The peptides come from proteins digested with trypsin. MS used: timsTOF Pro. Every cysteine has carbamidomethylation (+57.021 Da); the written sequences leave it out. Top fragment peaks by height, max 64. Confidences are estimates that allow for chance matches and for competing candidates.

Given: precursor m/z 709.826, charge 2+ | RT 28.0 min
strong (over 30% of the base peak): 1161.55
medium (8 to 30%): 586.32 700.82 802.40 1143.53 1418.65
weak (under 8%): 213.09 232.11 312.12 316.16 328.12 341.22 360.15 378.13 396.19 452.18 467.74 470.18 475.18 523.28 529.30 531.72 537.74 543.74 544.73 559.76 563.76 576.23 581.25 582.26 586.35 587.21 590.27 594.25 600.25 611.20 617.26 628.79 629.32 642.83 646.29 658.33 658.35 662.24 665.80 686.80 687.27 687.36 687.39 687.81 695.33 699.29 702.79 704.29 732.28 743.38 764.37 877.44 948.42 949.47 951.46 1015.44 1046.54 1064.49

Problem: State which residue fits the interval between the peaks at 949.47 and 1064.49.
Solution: The spacing comes out at 115.02. That corresponds to aspartate (D), residue mass 115.03.

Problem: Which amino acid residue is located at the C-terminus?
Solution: Lysine, written K.

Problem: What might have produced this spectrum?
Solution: AGEPDFDTPDNIK
How sure: 0.99

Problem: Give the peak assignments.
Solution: 213.09 int. PD | 452.18 b5-H2O | 470.18 b5 | 475.18 int. PDFD | 576.23 int. PDFDT | 586.32 y5 | 617.26 b6 | 665.80 y12-NH3++ | 687.36 y6 | 700.82 p-H2O++ | 704.29 a7 | 732.28 b7 | 802.40 y7 | 949.47 y8 | 1064.49 y9 | 1143.53 y10-H2O | 1161.55 y10 | 1418.65 p

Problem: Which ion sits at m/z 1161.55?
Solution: The ion observed at m/z 1161.55 is y10. It represents the last 10 residues (PDFDTPDNIK), charge 1+.

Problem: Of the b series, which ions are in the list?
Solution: b5, b6 and b7.